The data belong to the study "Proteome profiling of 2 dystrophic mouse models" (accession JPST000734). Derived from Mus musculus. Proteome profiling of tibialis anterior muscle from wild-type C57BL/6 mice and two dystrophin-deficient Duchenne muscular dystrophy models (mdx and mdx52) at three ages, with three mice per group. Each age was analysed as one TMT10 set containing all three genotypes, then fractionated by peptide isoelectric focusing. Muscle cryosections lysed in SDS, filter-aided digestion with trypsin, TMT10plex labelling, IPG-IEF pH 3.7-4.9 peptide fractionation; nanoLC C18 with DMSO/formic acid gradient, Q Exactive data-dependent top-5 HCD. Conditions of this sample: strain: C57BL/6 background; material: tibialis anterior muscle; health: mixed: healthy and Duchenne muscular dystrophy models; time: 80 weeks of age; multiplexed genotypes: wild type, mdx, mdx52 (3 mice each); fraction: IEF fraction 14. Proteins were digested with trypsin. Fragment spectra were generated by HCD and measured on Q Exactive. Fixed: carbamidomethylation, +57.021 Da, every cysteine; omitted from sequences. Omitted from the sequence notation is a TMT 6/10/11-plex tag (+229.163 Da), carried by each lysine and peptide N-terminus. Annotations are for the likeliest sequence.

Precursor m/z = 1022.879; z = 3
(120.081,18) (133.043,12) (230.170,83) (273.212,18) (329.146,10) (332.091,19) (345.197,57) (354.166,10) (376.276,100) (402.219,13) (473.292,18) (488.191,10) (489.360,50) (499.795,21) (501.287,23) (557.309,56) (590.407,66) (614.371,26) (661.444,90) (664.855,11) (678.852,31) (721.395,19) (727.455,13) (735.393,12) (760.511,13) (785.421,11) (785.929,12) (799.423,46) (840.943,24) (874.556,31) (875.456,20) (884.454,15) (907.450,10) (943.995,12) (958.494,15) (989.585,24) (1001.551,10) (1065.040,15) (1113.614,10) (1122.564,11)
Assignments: 120.081: F immonium, 230.170: intact tag, 329.146: internal VDN, 345.197: b1, 376.276: y1, 402.219: b2, 473.292: a3, 489.360: y2, 499.795: b7(2+), 501.287: b3, 557.309: b8(2+), 590.407: y3, 614.371: b4, 661.444: y4, 678.852: b10(2+), 727.455: b5, 735.393: b11(2+), 760.511: y5, 799.423: b12(2+), 874.556: y6, 907.450: b14-18(2+), 989.585: y7, 1001.551: p-64(3+), 1113.614: b8
Candidate peptides: {"DGVLLRDDENLQM[Oxidation]SFVDNVATLK": "almost certain, 99%"}
Modifications: oxidation on M13
Elemental formula: C127[13C]8H222N32[15N]2O44S
Calculated monoisotopic mass: 3065.6109 Da
Intensity explained: 78%
Bonds covered: 17 of 22
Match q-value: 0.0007
Protein's organism: Mus musculus
Measured neutral mass: 3065.615 Da
Residues the ladder does not order: R6-D7, E9-N10, M13-V16